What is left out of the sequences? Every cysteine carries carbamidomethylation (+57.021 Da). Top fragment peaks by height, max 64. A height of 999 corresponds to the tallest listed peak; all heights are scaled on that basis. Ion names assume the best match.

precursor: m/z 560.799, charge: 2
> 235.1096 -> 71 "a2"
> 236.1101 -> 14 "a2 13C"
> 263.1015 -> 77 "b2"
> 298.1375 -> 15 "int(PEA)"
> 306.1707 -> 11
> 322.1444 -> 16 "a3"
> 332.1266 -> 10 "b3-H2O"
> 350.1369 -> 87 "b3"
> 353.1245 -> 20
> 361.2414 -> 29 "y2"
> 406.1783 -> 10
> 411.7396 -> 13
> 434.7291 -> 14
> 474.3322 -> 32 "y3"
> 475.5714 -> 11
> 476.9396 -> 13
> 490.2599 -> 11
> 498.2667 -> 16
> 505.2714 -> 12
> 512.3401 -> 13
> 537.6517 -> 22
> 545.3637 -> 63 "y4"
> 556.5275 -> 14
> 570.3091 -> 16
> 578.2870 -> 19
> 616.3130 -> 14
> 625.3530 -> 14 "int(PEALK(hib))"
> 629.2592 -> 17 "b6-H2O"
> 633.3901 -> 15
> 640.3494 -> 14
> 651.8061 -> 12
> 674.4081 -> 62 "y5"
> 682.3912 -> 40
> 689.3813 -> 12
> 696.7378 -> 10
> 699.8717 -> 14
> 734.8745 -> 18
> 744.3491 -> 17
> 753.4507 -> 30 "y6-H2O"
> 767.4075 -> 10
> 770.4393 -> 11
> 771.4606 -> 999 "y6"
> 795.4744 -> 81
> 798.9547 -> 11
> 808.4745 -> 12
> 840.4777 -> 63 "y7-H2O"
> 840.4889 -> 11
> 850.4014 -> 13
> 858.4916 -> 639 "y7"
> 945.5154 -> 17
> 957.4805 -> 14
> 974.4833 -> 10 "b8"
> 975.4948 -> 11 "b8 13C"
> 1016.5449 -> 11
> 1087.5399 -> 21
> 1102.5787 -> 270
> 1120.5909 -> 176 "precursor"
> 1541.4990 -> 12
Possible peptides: {"DFSPEALK(hib)K": "strong"}
Modifications: hydroxyisobutyrylation on K8
Theoretical neutral mass: 1119.5812 Da
Matched intensity: 74%
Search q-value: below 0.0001
Protein: Eukaryotic translation initiation factor 3 subunit H (Eif3h, Q91WK2)
Position in protein: 181-189
Order not fixed by the main ion series: D1-F2

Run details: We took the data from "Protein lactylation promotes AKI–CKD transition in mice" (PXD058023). Origin (species): Mus musculus. Conditions of this sample: material: kidney. The digesting enzyme was trypsin. Mass spectrometer used: timsTOF Pro. Charge deconvolution was applied to those fragments whose charge was readable.